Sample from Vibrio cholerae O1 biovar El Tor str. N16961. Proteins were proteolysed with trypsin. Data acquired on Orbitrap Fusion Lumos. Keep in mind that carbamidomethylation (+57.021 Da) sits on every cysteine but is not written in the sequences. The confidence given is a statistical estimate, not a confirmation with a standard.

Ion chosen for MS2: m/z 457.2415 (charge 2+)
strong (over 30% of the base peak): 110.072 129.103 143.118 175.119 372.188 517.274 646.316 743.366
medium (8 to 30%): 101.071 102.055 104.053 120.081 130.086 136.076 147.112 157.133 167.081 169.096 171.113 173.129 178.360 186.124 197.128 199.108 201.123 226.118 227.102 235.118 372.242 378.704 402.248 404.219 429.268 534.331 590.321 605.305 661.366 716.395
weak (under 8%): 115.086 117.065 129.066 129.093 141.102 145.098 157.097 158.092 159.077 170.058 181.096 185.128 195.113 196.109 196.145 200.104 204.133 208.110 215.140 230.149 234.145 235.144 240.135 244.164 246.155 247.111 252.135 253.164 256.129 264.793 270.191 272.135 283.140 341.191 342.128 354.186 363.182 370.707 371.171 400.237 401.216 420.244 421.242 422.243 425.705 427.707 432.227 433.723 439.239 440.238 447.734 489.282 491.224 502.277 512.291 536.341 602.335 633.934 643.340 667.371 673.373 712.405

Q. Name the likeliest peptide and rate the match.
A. GLPEDVQR
Reliability: very high, 99%

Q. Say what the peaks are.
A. imm Q 101.071, imm E 102.055, a2 143.118, y1-NH3 158.092, b2 171.113, y1 175.119, int(PED) 342.128, y6-H2O 2+ 363.182, y6 2+ 372.188, y3 402.248, y4 517.274, y5 646.316, y6 743.366

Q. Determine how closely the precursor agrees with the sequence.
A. Error in ppm: +2.1 (calculated m/z 457.2405).

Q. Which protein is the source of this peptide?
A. 3'3'-cGAMP-specific phosphodiesterase 2 (VC_A0210, Q9KMV8), residues 250 to 257.